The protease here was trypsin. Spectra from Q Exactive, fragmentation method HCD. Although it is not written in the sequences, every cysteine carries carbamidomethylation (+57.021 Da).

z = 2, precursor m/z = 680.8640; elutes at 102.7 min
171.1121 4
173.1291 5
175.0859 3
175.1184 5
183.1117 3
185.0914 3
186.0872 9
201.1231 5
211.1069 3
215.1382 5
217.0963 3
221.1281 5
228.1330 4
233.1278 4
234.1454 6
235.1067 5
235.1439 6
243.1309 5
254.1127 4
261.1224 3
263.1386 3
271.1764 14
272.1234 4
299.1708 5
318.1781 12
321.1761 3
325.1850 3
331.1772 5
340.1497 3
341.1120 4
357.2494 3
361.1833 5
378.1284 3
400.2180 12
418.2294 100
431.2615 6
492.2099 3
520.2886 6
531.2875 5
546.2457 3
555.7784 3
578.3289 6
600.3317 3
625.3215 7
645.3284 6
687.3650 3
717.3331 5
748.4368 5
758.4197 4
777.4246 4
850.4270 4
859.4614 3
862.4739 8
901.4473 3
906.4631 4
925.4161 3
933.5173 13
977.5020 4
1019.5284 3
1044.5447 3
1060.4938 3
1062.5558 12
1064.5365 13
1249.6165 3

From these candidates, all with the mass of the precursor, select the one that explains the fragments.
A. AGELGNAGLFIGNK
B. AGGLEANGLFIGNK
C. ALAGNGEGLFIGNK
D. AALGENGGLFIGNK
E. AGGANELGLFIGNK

B fits best.

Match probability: 99%
Marked peaks: {"271.1764": "a4", "933.5173": "y9", "318.1781": "y3", "1062.5558": "y10", "186.0872": "b3", "862.4739": "y8", "578.3289": "y5", "431.2615": "y4", "748.4368": "y7", "299.1708": "b4", "1044.5447": "y10-18"}